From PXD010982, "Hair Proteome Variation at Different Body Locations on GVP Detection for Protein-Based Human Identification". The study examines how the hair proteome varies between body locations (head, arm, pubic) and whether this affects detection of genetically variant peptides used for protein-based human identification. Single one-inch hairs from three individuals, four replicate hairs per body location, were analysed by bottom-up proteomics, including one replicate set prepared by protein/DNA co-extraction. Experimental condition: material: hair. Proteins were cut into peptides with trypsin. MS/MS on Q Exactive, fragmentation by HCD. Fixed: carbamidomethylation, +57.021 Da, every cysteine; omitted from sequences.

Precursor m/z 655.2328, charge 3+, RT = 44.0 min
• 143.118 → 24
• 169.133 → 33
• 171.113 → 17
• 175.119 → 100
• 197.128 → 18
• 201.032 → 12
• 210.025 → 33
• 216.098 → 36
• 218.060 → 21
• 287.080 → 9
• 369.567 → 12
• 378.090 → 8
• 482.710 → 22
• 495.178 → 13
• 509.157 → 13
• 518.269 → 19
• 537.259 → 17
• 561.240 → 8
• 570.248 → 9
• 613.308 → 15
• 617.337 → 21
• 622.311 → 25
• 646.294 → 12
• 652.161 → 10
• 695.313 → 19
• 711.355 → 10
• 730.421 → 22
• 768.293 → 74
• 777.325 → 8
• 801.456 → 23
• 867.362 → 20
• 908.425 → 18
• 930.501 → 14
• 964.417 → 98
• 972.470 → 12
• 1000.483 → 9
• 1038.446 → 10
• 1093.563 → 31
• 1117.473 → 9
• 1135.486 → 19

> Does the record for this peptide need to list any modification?
No modifications to list.

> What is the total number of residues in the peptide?
Residue count: 16.

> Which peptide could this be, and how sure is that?
* GCCGGCCSTPVICCCR - 0.99

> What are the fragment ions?
169.133 is int. PV-28, 175.119 is y1, 197.128 is int. PV, 218.060 is b2, 378.090 is b3, 482.710 is y7(2+), 495.178 is y3, 652.161 is b6, 768.293 is y5, 867.362 is y6, 964.417 is y7

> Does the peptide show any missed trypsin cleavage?
None were missed.